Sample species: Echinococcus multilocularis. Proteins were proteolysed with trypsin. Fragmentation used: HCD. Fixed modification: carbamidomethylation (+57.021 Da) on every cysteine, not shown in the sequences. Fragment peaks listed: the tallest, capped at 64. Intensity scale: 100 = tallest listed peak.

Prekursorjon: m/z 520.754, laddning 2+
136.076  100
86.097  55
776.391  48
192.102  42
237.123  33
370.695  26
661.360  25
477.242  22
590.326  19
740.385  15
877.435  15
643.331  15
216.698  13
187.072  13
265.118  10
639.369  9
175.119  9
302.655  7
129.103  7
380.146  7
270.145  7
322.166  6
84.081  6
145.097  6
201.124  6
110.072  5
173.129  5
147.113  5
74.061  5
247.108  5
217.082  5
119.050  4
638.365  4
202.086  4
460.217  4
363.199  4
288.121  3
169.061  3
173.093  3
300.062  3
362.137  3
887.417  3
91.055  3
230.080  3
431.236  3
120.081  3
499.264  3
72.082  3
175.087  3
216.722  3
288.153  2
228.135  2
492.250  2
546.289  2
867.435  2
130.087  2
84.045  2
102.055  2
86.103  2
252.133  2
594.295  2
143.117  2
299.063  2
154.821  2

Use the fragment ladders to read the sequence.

The precursor appears at m/z 520.754 with charge 2+; its neutral mass is 1039.493 Da.

For the y series, read from the C-terminus and start from water plus a proton (19.018):
y1 175.119: +156.101 = R
y3 363.199: +188.080 = a gap consistent with G + M, or S + T
y4 477.242: +114.043 = N
y5 590.326: +113.084 = L/I
y6 661.360: +71.034 = A
y7 776.391: +115.031 = D
y8 877.435: +101.044 = T
Remainder from the last y ion to MH+: 163.07 = Y

b series from the N-terminal end, starting value H+ (1.007):
b2 265.118: +264.111 = a gap consistent with T + Y
b3 380.146: +115.028 = D

Sequence with mass gaps: YTDALN(188.080 Da)R. Read L as L or I.

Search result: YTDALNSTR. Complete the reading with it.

188.080 = ST (calculated 188.080)
Total: 1039.493 Da calculated, 1039.493 Da from the precursor.

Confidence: 0.99
Annotated peaks: imm T at 74.061; imm L/I at 86.097; imm Y at 136.076; y1+ at 175.119; DA internal at 187.072; TD internal at 217.082; LN internal at 228.135; a2+ at 237.123; b2-H2O+ at 247.108; b2+ at 265.118; TDA internal at 288.121; b3-H2O+ at 362.137; y3+ at 363.199; b3+ at 380.146; y4-NH3+ at 460.217; y4+ at 477.242; y5+ at 590.326; y6+ at 661.360; y7+ at 776.391; y8+ at 877.435